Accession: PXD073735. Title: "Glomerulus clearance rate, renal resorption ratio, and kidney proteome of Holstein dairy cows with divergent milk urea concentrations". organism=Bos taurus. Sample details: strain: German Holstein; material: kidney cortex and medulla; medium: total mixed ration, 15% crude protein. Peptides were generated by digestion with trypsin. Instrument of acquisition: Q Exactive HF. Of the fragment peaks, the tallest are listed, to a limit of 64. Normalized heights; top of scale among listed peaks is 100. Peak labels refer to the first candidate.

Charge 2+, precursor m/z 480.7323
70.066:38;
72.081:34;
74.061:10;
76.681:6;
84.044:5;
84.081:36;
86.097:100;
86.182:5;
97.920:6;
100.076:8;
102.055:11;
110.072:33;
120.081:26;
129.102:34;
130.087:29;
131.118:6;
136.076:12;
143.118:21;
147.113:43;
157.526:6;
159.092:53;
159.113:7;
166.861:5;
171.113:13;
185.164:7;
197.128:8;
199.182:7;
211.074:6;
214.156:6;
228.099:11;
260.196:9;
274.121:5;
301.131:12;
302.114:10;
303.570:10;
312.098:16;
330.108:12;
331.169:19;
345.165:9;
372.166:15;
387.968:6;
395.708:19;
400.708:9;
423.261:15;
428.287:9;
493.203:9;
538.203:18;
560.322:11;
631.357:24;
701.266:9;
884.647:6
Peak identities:
a1+: 84.04
imm(K-NH3): 84.08
imm(L/I): 86.10
imm(H): 110.07
y1-H2O+: 129.10
y1-NH3+: 130.09
imm(Y): 136.08
y1+: 147.11
y2+: 260.20
int. HY: 301.13
a3+: 302.11
b3-H2O+: 312.10
b3+: 330.11
int. AHY: 372.17
y3+: 423.26
b5+: 538.20
y4+: 560.32
y5+: 631.36
b6+: 701.27
Suggested sequence: (-17.03)-QMSAHYLK (prob. 99%)
Calculated monoisotopic mass: 959.4535 Da; Bonds covered: 5 of 7; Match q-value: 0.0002; Source protein: Maestro heat like repeat family member 2A (MROH2A, F1MZK6)